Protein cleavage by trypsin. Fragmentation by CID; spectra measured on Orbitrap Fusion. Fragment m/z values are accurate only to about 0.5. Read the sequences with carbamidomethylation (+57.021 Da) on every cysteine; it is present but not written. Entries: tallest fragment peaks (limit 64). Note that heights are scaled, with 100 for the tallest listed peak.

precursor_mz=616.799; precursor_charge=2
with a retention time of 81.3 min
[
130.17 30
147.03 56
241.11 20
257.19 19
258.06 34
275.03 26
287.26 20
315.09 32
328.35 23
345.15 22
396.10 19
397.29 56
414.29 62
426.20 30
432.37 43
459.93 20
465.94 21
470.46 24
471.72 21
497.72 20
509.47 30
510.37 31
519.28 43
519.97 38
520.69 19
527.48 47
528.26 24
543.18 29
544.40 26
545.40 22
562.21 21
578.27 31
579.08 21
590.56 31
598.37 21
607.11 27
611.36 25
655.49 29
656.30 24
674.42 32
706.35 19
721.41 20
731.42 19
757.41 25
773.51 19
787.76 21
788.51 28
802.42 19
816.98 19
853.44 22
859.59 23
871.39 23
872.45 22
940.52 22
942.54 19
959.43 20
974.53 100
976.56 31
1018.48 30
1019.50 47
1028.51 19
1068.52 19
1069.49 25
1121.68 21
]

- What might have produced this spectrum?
  QWVLQTDSQQ [99%]

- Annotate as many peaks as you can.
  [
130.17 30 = y(1)-NH3
147.03 56 = y(1)
241.11 20 = none
257.19 19 = y(2)-H2O
258.06 34 = none
275.03 26 = y(2)
287.26 20 = a(2)
315.09 32 = b(2)
328.35 23 = none
345.15 22 = y(3)-NH3
396.10 19 = b(3)-H2O
397.29 56 = b(3)-NH3
414.29 62 = b(3)
426.20 30 = none
432.37 43 = none
459.93 20 = none
465.94 21 = none
470.46 24 = none
471.72 21 = none
497.72 20 = none
509.47 30 = none
510.37 31 = b(4)-NH3
519.28 43 = none
519.97 38 = none
520.69 19 = none
527.48 47 = b(4)
528.26 24 = none
543.18 29 = none
544.40 26 = none
545.40 22 = none
562.21 21 = none
578.27 31 = y(5)
579.08 21 = none
590.56 31 = none
598.37 21 = none
607.11 27 = none
611.36 25 = none
655.49 29 = b(5)
656.30 24 = none
674.42 32 = none
706.35 19 = y(6)
721.41 20 = none
731.42 19 = none
757.41 25 = none
773.51 19 = none
787.76 21 = none
788.51 28 = none
802.42 19 = y(7)-NH3
816.98 19 = none
853.44 22 = b(7)-H2O
859.59 23 = none
871.39 23 = b(7)
872.45 22 = none
940.52 22 = b(8)-H2O
942.54 19 = none
959.43 20 = none
974.53 100 = none
976.56 31 = none
1018.48 30 = none
1019.50 47 = none
1028.51 19 = none
1068.52 19 = b(9)-H2O
1069.49 25 = b(9)-NH3
1121.68 21 = none
]

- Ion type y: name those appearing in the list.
  y1, y2, y5 and y6.

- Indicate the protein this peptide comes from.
  Leucine-rich repeat-containing protein 59 (LRRC59, Q96AG4), residues 298 to 307.

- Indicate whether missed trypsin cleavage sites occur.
  No missed cleavages.